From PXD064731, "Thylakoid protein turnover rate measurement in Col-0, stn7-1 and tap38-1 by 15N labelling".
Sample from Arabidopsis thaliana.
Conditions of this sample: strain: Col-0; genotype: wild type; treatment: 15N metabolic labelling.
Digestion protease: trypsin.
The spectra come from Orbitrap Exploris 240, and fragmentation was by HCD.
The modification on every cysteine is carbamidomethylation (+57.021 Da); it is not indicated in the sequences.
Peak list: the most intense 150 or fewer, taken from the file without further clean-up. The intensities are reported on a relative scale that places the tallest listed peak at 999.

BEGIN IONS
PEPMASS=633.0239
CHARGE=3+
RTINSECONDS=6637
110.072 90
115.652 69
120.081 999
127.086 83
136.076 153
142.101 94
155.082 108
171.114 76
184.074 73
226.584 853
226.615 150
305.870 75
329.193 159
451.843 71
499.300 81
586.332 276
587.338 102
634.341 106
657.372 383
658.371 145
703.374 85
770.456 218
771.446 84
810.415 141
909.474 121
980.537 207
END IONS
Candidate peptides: {"SPNPVMALVAFLASAVGPR": 0.90}
PTMs: none; Chemical formula: C86H141N23O23S; Calculated mass: 1896.0291 Da; Explained intensity: 62%; Backbone bonds with an ion: 8 of 18; Order not fixed by the main ion series: S1-L8, A15-V16, G17-R19
Fragment annotation: imm F = 120.081 | y7 = 657.372 | y6 = 586.332 | y8 = 770.456 | b10 = 980.537 | y3 = 329.193 | y7 iso1 = 658.371 | b8 = 810.415 | b9 = 909.474 | internal GP = 155.082 | y6 iso1 = 587.338 | internal GP-CO = 127.086 | y5 = 499.300 | internal VA = 171.114